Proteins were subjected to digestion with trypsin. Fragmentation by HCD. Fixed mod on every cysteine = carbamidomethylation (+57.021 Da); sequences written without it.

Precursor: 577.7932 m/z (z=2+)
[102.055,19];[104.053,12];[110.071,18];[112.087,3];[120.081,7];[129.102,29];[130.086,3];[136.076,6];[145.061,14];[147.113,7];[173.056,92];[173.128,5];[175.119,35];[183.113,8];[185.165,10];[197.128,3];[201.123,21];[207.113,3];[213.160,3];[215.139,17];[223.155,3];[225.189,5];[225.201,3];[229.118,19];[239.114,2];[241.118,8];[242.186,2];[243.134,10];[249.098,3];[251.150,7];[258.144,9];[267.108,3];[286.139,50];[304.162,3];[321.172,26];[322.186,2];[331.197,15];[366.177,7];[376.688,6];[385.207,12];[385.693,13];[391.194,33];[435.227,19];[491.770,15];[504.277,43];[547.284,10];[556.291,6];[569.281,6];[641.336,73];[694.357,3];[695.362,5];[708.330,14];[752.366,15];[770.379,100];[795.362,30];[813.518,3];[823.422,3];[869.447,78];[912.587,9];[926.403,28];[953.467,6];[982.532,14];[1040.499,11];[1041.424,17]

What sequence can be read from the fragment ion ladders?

The precursor at m/z 577.7932 with charge 2+ has a neutral mass of 1153.572 Da.

y ladder from the C-terminus, baseline water + proton = 19.018:
y1 175.119: +156.101 = R
y2 304.162: +129.043 = E
y3 391.194: +87.032 = S
y4 504.277: +113.083 = L/I
y5 641.336: +137.059 = H
y6 770.379: +129.043 = E
y7 869.447: +99.068 = V
y8 982.532: +113.085 = L/I
End of the y ladder to MH+: 172.05 = a gap consistent with D + G

We read the b series from the N-terminus, starting from a proton (1.007):
b(n) 173.056: +172.049 = a gap consistent with D + G
b(n) 286.139: +113.083 = L/I
b(n) 385.207: +99.068 = V

These steps get as far as [172.049]LVEHLSER, leaving the gaps open. L = Leu or Ile.

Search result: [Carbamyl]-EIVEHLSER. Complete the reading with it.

- [Carbamyl]-E: calculated 172.048, observed 172.049
Total: 1153.573 Da calculated, 1153.572 Da from the precursor.

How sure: fairly confident, 90%
Peak assignments:
| m/z | ion |
|---|---|
| 102.055 | immonium E |
| 110.071 | immonium H |
| 112.087 | immonium R-NH3 |
| 145.061 | a1 |
| 173.056 | b1 |
| 173.128 | internal LS-CO |
| 175.119 | y1 |
| 183.113 | internal LS-H2O |
| 185.165 | internal IV-CO |
| 201.123 | internal LS |
| 213.160 | internal IV |
| 223.155 | internal HL-CO |
| 229.118 | internal VE |
| 239.114 | internal EH-CO |
| 249.098 | internal EH-H2O |
| 251.150 | internal HL |
| 258.144 | a2 |
| 267.108 | internal EH |
| 286.139 | b2 |
| 304.162 | y2 |
| 321.172 | y5 2+ |
| 366.177 | internal VEH |
| 376.688 | y6-H2O 2+ |
| 385.207 | b3 |
| 385.693 | y6 2+ |
| 391.194 | y3 |
| 435.227 | y7 2+ |
| 491.770 | y8 2+ |
| 504.277 | y4 |
| 569.281 | precursor-NH3 2+ |
| 641.336 | y5 |
| 752.366 | y6-H2O |
| 770.379 | y6 |
| 869.447 | y7 |
| 982.532 | y8 |